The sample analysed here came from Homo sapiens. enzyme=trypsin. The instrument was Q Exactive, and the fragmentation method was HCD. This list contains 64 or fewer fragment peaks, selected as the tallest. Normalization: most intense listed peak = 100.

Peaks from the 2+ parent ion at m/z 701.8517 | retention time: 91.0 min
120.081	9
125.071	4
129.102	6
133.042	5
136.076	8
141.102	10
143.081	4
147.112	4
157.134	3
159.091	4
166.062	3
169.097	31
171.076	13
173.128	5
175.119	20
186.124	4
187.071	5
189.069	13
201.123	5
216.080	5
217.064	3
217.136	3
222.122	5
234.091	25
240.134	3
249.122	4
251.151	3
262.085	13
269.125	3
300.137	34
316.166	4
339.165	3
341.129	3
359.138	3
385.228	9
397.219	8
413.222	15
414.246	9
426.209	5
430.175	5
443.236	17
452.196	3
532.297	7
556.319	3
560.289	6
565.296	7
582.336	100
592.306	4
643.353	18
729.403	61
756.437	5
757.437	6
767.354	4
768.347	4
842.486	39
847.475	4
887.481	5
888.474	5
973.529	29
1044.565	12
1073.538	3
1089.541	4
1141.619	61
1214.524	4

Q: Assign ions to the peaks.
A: 175.119 (y1 +R); 414.246 (y4 +PAA); 582.336 (y6 +PA); 729.403 (y7 +F); 842.486 (y8 +L); 973.529 (y9 +M); 1044.565 (y10 +A); 1141.619 (y11 +P); 262.085 (b2 +C[Carbamidomethyl]T); 359.138 (b3 +P); 430.175 (b4 +A); 397.219 (y4-NH3); 341.129 (b3-H2O); 133.042 (a1); 234.091 (a2); 141.102 (int PA-CO); 143.081 (int AA); 169.097 (int PA); 240.134 (int APA); 300.137 (int PAM); 316.166 (int FPA); 413.222 (int PAML); 560.289 (int PAMLF); 120.081 (imm. F)

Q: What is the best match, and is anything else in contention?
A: C[Carbamidomethyl]TPAMLFPAPAAR
Certainty: secure

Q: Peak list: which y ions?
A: y1, y4, y6, y7, y8, y9, y10 and y11.

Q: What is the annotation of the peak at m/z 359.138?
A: At m/z 359.138: b3, corresponding to the first 3 residues (CTP), charge 1+.

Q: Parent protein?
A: GPI-N-acetylgalactosamine transferase PGAP4 (PGAP4, Q9BRR3), residues 333 to 345.